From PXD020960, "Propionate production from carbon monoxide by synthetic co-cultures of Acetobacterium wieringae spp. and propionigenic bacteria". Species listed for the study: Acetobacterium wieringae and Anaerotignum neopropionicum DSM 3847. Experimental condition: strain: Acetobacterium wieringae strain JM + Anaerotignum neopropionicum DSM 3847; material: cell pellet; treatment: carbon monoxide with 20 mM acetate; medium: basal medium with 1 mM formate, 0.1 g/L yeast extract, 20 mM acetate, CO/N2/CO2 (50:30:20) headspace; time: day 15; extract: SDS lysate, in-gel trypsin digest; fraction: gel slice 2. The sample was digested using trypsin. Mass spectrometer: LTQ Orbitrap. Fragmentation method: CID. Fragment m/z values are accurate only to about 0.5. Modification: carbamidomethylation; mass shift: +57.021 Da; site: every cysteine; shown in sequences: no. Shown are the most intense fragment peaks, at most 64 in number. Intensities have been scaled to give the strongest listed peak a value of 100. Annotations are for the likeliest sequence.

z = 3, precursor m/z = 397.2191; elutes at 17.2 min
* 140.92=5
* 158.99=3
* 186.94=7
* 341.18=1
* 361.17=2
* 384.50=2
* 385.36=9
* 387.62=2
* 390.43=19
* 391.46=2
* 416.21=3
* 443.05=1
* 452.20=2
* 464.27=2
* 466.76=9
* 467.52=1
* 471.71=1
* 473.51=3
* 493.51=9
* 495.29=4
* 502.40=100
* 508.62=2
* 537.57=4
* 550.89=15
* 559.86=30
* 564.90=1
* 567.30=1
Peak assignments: y7²⁺ (416.21); y8²⁺ +T (466.76); y9²⁺ +A (502.40); y10²⁺ +D (559.86); b2 +AD (186.94); y9-H2O²⁺ (493.51); y10-H2O²⁺ (550.89); a2 (158.99)
ID: ADATNLKDTIK (confidence 99%)
Modifications: none; Elemental formula: C50H88N14O19; Error: +0.4 ppm; Cleavages seen: 4 of 10; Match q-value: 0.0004